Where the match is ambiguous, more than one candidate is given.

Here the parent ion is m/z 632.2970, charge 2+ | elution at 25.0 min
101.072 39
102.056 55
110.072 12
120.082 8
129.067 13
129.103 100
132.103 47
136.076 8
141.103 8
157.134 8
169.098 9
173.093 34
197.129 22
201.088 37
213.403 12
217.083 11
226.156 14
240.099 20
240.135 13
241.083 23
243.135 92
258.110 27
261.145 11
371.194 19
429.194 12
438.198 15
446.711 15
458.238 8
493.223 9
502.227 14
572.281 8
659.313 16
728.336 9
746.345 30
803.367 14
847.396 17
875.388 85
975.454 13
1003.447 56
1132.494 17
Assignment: AETRNSSEQEL
Estimated confidence: confident
Formula: C49H82N16O23; Bonds covered: 8 of 10; From protein: Endophilin-B1 (SH3GLB1, Q9Y371); Position in protein: 185-195; Species: Homo sapiens; Observed mass: 1262.579 Da
Interpreted peaks:
101.072 39 Q immonium
102.056 55 E immonium
110.072 12 unknown
120.082 8 unknown
129.067 13 unknown
129.103 100 unknown
132.103 47 y1
136.076 8 unknown
141.103 8 unknown
157.134 8 unknown
169.098 9 unknown
173.093 34 a2
197.129 22 unknown
201.088 37 b2
213.403 12 unknown
217.083 11 internal SE
226.156 14 unknown
240.099 20 internal EQ-H2O
240.135 13 unknown
241.083 23 unknown
243.135 92 y2-H2O
258.110 27 internal EQ
261.145 11 y2
371.194 19 y3-H2O
429.194 12 b8-H2O 2+
438.198 15 b8 2+
446.711 15 unknown
458.238 8 b4
493.223 9 b9-H2O 2+
502.227 14 b9 2+
572.281 8 b5
659.313 16 b6
728.336 9 b7-H2O
746.345 30 b7
803.367 14 unknown
847.396 17 a8
875.388 85 b8
975.454 13 a9
1003.447 56 b9
1132.494 17 b10

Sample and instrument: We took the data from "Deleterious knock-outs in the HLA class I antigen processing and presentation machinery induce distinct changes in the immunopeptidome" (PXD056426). Sample species: Homo sapiens. Experimental condition: strain: HAP1; material: cultured cells; extract: HLA class I immunopeptides (W6/32 immunoprecipitation). Protease: none. Mass spectrometer: Q Exactive HF. Fragmentation method: HCD.